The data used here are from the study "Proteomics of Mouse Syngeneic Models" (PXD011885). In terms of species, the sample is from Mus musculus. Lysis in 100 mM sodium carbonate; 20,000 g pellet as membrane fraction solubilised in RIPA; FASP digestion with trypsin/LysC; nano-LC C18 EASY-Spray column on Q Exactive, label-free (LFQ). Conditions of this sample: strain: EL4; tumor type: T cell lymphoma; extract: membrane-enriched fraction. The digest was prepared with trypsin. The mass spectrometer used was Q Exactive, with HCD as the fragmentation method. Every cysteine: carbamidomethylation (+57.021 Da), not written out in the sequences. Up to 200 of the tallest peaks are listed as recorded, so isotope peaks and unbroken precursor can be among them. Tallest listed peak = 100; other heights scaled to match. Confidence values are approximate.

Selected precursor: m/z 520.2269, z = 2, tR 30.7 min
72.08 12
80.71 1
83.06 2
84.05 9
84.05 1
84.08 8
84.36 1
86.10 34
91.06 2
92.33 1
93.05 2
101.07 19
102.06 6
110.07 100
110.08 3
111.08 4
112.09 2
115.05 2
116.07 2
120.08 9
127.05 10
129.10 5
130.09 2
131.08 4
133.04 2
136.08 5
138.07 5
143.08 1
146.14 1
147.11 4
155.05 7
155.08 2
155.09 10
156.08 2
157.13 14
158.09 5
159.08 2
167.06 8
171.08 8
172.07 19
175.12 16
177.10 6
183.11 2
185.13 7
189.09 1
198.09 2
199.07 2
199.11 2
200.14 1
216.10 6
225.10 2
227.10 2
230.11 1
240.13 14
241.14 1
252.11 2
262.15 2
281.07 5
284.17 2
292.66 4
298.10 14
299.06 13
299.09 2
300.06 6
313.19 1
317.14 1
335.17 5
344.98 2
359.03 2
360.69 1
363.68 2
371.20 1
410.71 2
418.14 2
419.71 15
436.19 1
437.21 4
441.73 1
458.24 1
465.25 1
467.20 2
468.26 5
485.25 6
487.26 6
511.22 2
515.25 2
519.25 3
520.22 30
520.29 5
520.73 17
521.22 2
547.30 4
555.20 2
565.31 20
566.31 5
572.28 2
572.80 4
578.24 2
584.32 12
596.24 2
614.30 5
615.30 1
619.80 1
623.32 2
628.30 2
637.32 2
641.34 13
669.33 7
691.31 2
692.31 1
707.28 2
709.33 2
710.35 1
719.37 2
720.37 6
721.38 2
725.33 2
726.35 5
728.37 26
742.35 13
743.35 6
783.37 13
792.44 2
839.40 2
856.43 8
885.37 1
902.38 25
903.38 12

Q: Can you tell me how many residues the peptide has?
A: Residue count: 7.

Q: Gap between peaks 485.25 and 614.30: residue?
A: Difference 129.05, in line with glutamate (E) (residue mass 129.04).

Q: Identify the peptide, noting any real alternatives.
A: HCQEFYR
Probability: 0.99

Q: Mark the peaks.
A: 110.07 = imm. H, 520.22 = p 2+, 902.38 = y6, 101.07 = imm. Q, 520.73 = p 2+ isotope, 175.12 = y1, 298.10 = b2, 742.35 = y5, 903.38 = y6 isotope, 84.05 = imm. E-H2O, 120.08 = imm. F, 102.06 = imm. E, 743.35 = y5 isotope, 485.25 = y3, 614.30 = y4, 136.08 = imm. Y, 158.09 = y1-NH3, 111.08 = imm. H isotope, 418.14 = int(CQE), 555.20 = b4, 112.09 = imm. R-NH3, 725.33 = y5-NH3, 133.04 = imm. C(cam), 511.22 = p-H2O 2+, 521.22 = p 2+ 2nd isotope, 885.37 = y6-NH3, 615.30 = y4 isotope
Probable second peptide in the scan: ALQSGPPQSR [z=2] - 185.13 = b2, 262.15 = y2, 313.19 = b3, 487.26 = y4, 584.32 = y5, 641.34 = y6, 728.37 = y7, 856.43 = y8